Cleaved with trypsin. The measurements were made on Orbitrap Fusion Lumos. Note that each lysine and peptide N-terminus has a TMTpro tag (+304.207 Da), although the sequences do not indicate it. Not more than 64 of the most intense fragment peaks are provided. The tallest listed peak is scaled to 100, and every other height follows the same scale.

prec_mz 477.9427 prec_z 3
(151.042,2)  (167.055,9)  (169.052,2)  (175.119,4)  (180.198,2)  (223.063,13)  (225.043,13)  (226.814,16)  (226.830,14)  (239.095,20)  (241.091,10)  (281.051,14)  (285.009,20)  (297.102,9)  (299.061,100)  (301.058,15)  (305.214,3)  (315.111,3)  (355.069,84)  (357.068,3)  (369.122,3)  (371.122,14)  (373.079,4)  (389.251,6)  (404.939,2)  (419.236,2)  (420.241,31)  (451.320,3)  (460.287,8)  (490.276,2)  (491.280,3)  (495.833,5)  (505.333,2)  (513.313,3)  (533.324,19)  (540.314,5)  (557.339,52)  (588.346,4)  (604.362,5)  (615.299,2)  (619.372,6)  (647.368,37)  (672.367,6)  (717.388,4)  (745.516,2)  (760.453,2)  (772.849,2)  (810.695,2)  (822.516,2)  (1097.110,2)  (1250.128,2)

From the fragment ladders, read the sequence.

The precursor at m/z 477.9427, charge 3+, has a neutral mass of 1430.806 Da.

y ladder, read from the C-terminal end, beginning with water plus a proton (19.018):
y1 175.119: +156.101 = R
y3 389.251: +214.132 = possibly L/I + T
y4 460.287: +71.036 = A
y5 557.339: +97.052 = P
y6 672.367: +115.028 = D
Difference between MH+ and the last y ion: 759.45 = a stretch of undetermined residues

b ions read from the N-terminal end; the starting point is a proton (1.007):
b1 420.241: +419.234 = D with the terminal +304.21
b2 533.324: +113.083 = L/I
b3 647.368: +114.044 = N
b4 760.453: +113.085 = L/I

Combined: DLNLDPA<gap 214.132>R. These steps give only the mass of each gap. Leu and Ile weigh the same, so both are written L.

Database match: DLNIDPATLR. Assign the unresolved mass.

214.132 = TL (calculated 214.132)
Its calculated mass is 1430.805 Da, and the precursor gives 1430.806.

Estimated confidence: confident, 99%
Assignments:
175.119,y1
305.214,cleaved tag
389.251,y3
420.241,b1
460.287,y4
505.333,a2
533.324,b2
540.314,y5-NH3
557.339,y5
619.372,a3
647.368,b3
672.367,y6
760.453,b4